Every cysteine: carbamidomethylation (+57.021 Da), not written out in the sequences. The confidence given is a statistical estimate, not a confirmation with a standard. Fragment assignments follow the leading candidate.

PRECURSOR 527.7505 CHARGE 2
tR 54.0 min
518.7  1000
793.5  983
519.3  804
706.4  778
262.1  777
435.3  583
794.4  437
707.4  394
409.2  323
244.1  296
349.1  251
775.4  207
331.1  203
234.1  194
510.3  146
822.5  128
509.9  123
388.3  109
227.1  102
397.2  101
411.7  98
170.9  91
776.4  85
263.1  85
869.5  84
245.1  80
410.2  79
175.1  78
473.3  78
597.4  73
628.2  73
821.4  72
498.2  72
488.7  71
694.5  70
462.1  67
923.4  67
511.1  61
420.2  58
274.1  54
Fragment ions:
175.1  y1+ +R
409.2  y3+ +FS
706.4  y6+ +PSI
793.5  y7+ +S
397.2  y7++
349.1  b3+ +CTS
388.3  y7-H2O++
244.1  b2-H2O+
331.1  b3-H2O+
628.2  b6-H2O+
234.1  a2+
262.1  y2+ or b2+
775.4  b7-H2O+ or y7-H2O+
518.7  parent-H2O++
410.2  y3+ isotope
707.4  y6+ isotope
794.4  y7+ isotope
Best match: CTSPSIFSR, 99%
PTMs: only the fixed ones
Bonds covered: 4 of 8
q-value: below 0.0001
From protein: Uncharacterized protein (AB1Y20_009044, A0AB34JZM0)
Taxon: Prymnesium parvum
Residues whose order the peaks leave open: C1-T2, P4-I6, F7-S8

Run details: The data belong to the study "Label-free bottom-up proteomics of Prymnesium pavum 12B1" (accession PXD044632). The sample under study is from Prymnesium parvum. Conditions of this sample: strain: 12B1; material: lyophilized cell pellet; extract: tryptic peptides (urea/SDS lysate). Digest: trypsin. Mass spectrometer Orbitrap Fusion, fragmentation CID. Fragment masses are of low resolution, good to about 0.5 m/z.